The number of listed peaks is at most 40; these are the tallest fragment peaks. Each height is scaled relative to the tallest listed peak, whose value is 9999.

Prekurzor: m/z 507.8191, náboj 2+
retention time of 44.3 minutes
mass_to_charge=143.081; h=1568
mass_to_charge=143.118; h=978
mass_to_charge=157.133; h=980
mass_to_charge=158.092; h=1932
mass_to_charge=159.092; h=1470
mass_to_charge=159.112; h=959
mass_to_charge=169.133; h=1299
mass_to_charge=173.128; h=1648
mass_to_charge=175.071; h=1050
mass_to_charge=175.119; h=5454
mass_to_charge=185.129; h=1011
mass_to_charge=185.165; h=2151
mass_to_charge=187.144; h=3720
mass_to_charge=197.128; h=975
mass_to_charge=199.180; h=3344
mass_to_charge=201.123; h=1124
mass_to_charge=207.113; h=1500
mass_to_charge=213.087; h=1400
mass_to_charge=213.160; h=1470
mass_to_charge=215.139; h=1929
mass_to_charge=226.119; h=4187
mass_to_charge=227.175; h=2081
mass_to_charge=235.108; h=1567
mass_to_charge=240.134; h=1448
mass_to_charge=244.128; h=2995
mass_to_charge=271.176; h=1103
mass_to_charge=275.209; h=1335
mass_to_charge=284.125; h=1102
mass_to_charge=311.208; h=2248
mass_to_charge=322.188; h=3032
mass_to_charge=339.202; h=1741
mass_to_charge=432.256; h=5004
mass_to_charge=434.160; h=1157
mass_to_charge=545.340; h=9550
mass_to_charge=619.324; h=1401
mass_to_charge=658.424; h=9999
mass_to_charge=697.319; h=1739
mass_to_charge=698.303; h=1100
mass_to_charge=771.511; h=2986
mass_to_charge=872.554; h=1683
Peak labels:
  175.119 y(1) +R
  432.256 y(4) +GSI
  545.340 y(5) +I
  658.424 y(6) +L
  771.511 y(7) +I
  872.554 y(8) +T
  143.081 b(2) +AA
  244.128 b(3) +T
  158.092 y(1)-NH3
  271.176 y(2)-NH3
  226.119 b(3)-H2O
  339.202 b(4)-H2O
  173.128 int SI-CO
  187.144 int TI-CO
  197.128 int TI-H2O
  199.180 int IL-CO
  201.123 int SI
  215.139 int TI
  227.175 int IL
Peptide candidates:
1. AATILIGSIR 0.99
Mods: none | Molecular formula: C45H83N13O13 | Monoisotopic mass: 1013.6233 Da | Bonds covered: 6 of 9 | Species: Madurella mycetomatis

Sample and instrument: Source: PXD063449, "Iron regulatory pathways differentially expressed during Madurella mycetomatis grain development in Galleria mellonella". Taxon: Madurella mycetomatis. Recorded for this sample: strain: MM55; material: mycelia; treatment: iron limitation; time: 7 days; medium: iron-deplete yeast nitrogen base with glucose and glutamine, pH 6.5; extract: SDS lysate, FASP tryptic digest. Digestion was done with trypsin. The spectra come from Q Exactive, and fragmentation was by HCD.